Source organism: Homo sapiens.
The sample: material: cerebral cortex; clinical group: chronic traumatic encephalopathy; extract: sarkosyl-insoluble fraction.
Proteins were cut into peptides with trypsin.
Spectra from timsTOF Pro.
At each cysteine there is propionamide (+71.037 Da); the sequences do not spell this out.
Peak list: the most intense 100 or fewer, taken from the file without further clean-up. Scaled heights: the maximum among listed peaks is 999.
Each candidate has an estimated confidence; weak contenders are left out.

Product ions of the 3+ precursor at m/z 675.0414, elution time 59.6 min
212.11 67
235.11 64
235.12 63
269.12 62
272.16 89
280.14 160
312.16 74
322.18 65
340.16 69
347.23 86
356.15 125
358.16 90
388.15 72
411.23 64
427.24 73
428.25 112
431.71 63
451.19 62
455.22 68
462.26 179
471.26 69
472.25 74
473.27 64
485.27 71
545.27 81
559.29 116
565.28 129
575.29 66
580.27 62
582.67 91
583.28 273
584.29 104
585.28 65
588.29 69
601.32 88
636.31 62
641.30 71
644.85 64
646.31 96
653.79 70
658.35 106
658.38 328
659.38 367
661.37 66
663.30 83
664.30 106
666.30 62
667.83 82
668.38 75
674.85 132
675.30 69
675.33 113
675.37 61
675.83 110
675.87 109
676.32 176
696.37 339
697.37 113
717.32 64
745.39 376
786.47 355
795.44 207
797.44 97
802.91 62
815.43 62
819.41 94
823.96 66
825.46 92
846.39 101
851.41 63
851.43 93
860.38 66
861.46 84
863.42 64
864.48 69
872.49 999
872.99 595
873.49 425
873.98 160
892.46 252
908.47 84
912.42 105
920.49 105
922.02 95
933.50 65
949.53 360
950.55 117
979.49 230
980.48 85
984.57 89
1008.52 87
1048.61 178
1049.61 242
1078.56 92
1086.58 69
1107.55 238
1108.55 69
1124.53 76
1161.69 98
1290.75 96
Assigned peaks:
y17 2+	872.49
y17 2+ isotope	872.99
y17 2+ 2nd isotope	873.49
y8	949.53
y7	786.47
y6	658.38
y15 2+	795.44
y4	462.26
y9	1048.61
b2	280.14
PGGGS internal	356.15
y10	1161.69
y18 2+	922.02
y5-H2O 2+	272.16
y3	347.23
PGGGSV internal	455.22
y16 2+	823.96
b9 2+	431.71
PGGG internal	269.12
Likeliest peptide: (+43.01)-HVPGGGSVQIVYKPVDLSK
Assignment confidence: probable
PTMs: carbamylation on the N-terminus
Chemical formula: C91H147N25O27
Precursor mass error: +6.2 ppm
Backbone bonds with an ion: 11 of 18
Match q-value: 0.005
Order not fixed by the main ion series: G5-Q9, P14-V15, L17-K19